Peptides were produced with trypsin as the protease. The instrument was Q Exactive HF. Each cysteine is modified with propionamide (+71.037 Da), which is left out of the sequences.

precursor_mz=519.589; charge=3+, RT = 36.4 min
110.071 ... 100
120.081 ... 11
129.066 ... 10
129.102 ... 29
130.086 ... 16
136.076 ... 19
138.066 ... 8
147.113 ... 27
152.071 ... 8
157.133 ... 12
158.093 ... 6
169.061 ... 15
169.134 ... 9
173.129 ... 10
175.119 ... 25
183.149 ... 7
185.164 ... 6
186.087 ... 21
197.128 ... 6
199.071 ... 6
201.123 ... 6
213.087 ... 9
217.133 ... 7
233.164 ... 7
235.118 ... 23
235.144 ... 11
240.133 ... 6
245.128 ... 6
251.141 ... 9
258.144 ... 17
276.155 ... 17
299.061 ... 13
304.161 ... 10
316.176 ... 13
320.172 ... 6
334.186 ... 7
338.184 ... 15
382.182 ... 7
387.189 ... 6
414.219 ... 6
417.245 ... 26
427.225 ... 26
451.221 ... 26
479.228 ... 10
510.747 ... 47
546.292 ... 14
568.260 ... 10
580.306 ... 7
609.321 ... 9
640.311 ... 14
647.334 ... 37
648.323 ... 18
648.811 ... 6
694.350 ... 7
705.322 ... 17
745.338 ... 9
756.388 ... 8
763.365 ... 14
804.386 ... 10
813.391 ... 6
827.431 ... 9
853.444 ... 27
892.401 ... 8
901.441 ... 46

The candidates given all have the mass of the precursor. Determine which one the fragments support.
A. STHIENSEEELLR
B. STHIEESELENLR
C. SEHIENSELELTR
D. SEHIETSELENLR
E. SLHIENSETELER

E. Matched b and y ions: 1 for A, 1 for B, 1 for C, 1 for D and 9 for E.

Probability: 99%
Fragment annotation: 110.071 = immonium H, 158.093 = y1-NH3, 173.129 = a2, 175.119 = y1, 201.123 = b2, 217.133 = b4-H2O^2, 304.161 = y2, 320.172 = b3-H2O, 338.184 = b3, 417.245 = y3, 546.292 = y4, 580.306 = b5, 647.334 = y5, 694.350 = b6, 763.365 = b7-H2O